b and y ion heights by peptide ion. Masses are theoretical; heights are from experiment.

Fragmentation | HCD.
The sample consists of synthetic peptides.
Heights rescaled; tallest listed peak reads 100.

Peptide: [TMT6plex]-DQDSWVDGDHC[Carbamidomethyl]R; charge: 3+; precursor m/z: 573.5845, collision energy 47
175.12 | 23 <y1+>
236.61 | 7 <y3++>
294.12 | 2 <y4++>
322.63 | 2 <y5++>
335.15 | 14 <y2+>
345.20 | 26 <b1+>
380.15 | 3 <y6++>
472.21 | 46 <y3+>
588.28 | 100 <b3+>
644.26 | 20 <y5+>
675.31 | 42 <b4+>
759.28 | 14 <y6+>
858.35 | 4 <y7+>
861.39 | 3 <b5+>

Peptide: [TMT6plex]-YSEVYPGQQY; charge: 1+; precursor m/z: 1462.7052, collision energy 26
393.23 | 3 <b1+>
480.27 | 2 <b2+>
592.27 | 21 <y5+>
609.31 | 12 <b3+>
708.38 | 34 <b4+>
755.34 | 13 <y6+>
871.44 | 100 <b5+>
968.49 | 3 <b6+>
1025.51 | 5 <b7+>
1070.48 | 1 <y9+>
1153.57 | 16 <b8+>
1281.63 | 15 <b9+>

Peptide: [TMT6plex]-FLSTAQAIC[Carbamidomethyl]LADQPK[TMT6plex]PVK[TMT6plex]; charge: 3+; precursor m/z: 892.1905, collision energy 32
376.28 | 20 <y1+>
377.24 | 20 <b1+>
490.32 | 20 <b2+>
513.86 | 60 <y5++>
572.40 | 40 <y3+>
577.89 | 100 <y6++>
635.40 | 10 <y7++>
678.40 | 10 <b4+>
749.44 | 10 <b5+>
807.48 | 10 <y10++>
877.50 | 20 <b6+>
948.54 | 30 <b7+>
1026.71 | 40 <y5+>
1052.09 | 20 <b15++>
1061.62 | 20 <b8+>
1093.12 | 10 <y16++>
1150.15 | 20 <b17++>
1520.80 | 30 <b12+>

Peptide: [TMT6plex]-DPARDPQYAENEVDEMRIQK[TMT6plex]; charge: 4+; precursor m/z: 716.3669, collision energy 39
335.20 | 5 <b4++>
345.20 | 100 <b1+>
376.28 | 61 <y1+>
387.26 | 4 <y4++>
392.71 | 30 <b5++>
441.24 | 6 <b6++>
442.25 | 6 <b2+>
452.78 | 18 <y5++>
504.33 | 18 <y2+>
513.29 | 9 <b3+>
517.30 | 21 <y6++>
586.80 | 7 <b8++>
617.42 | 11 <y3+>
622.32 | 3 <b9++>
624.35 | 5 <y8++>
686.84 | 10 <b10++>
743.86 | 8 <b11++>
745.90 | 4 <y10++>
784.42 | 6 <b5+>
808.38 | 7 <b12++>
840.09 | 10 <y19+++>
845.94 | 3 <y12++>
915.43 | 7 <b14++>
927.47 | 4 <y13++>
1040.02 | 4 <y15++>
1486.71 | 3 <b11+>

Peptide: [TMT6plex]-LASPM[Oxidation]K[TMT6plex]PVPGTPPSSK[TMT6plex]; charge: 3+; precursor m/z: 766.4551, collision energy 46
324.20 | 8 <y4++>
343.25 | 56 <b1+>
372.73 | 10 <y5++>
376.28 | 25 <y1+>
414.29 | 53 <b2+>
463.31 | 26 <y2+>
501.32 | 53 <b3+>
550.34 | 28 <y3+>
551.84 | 4 <b6++>
598.38 | 2 <b4+>
647.39 | 61 <y4+>
649.90 | 1 <b8++>
698.43 | 20 <b9++>
744.45 | 100 <y5+>
845.49 | 7 <y6+>
902.51 | 5 <y7+>
999.57 | 23 <y8+>
1195.69 | 2 <y10+>

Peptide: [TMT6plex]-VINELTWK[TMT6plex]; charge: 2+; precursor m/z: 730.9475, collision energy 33
329.24 | 100 <b1+>
376.28 | 52 <y1+>
442.32 | 48 <b2+>
556.37 | 20 <b3+>
562.36 | 43 <y2+>
663.40 | 44 <y3+>
685.41 | 44 <b4+>
776.49 | 28 <y4+>
798.49 | 28 <b5+>
899.54 | 23 <b6+>
905.53 | 10 <y5+>
1019.57 | 28 <y6+>
1085.62 | 6 <b7+>
1132.66 | 36 <y7+>

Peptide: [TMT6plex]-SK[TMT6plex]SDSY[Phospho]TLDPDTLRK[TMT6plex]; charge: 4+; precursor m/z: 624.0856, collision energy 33
337.73 | 1 <b2++>
373.76 | 18 <y4++>
376.28 | 2 <y1+>
438.76 | 14 <b4++>
479.80 | 100 <y6++>
654.32 | 1 <b7++>
710.86 | 2 <b8++>
768.37 | 47 <b9++>
809.41 | 3 <y11++>
874.41 | 3 <b11++>

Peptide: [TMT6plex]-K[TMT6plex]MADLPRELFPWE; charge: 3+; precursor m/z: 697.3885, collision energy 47
148.06 | 4 <y1+>
294.22 | 10 <b1++>
334.14 | 11 <y2+>
359.74 | 7 <b2++>
395.26 | 5 <b3++>
431.19 | 8 <y3+>
452.77 | 100 <b4++>
509.31 | 22 <b5++>
557.84 | 5 <b6++>
578.26 | 1 <y4+>
587.43 | 8 <b1+>
635.89 | 7 <b7++>
700.41 | 7 <b8++>
718.47 | 3 <b2+>
756.95 | 4 <b9++>
789.51 | 3 <b3+>
904.53 | 25 <b4+>
1017.62 | 5 <b5+>
1073.54 | 3 <y8+>
1114.67 | 1 <b6+>
1186.63 | 5 <y9+>

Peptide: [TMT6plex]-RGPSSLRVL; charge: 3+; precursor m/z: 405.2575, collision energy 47
132.10 | 30 <y1+>
193.64 | 90 <b1++>
194.14 | 7 <y3++>
222.15 | 15 <b2++>
231.17 | 21 <y2+>
270.68 | 12 <b3++>
314.19 | 28 <b4++>
357.71 | 100 <b5++>
386.27 | 19 <b1+>
387.27 | 62 <y3+>
414.25 | 34 <b6++>
414.75 | 10 <y8++>
443.29 | 6 <b2+>
500.36 | 41 <y4+>
587.39 | 52 <y5+>
627.38 | 13 <b4+>
674.42 | 63 <y6+>
714.41 | 19 <b5+>
771.47 | 12 <y7+>
827.49 | 13 <b6+>
828.49 | 23 <y8+>

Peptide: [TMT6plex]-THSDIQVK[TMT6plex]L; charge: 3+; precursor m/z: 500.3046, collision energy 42
132.10 | 1 <y1+>
234.64 | 24 <b2++>
278.16 | 15 <b3++>
331.22 | 14 <b1+>
335.67 | 100 <b4++>
392.21 | 4 <b5++>
456.24 | 3 <b6++>
468.28 | 17 <b2+>
489.36 | 35 <y2+>
555.31 | 4 <b3+>
588.43 | 19 <y3+>
670.34 | 41 <b4+>
716.49 | 7 <y4+>
783.42 | 5 <b5+>
911.48 | 1 <b6+>

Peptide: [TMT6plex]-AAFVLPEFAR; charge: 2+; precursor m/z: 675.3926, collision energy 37
175.12 | 63 <y1+>
246.16 | 6 <y2+>
301.21 | 53 <b1+>
372.24 | 45 <b2+>
393.22 | 44 <y3+>
519.31 | 65 <b3+>
618.38 | 100 <b4+>
619.32 | 20 <y5+>
731.47 | 92 <b5+>
831.47 | 19 <y7+>
957.56 | 24 <b7+>
978.54 | 24 <y8+>
1049.58 | 34 <y9+>
1104.63 | 4 <b8+>

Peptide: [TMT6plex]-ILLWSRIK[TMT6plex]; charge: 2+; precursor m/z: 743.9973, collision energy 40
343.25 | 100 <b1+>
376.28 | 71 <y1+>
456.34 | 95 <b2+>
459.79 | 2 <y5++>
489.36 | 33 <y2+>
499.82 | 8 <b6++>
516.33 | 2 <y6++>
569.42 | 70 <b3+>
572.87 | 4 <y7++>
645.46 | 4 <y3+>
732.49 | 13 <y4+>
755.50 | 19 <b4+>
842.53 | 13 <b5+>
918.57 | 24 <y5+>
998.63 | 10 <b6+>
1031.66 | 26 <y6+>
1111.72 | 3 <b7+>
1144.74 | 43 <y7+>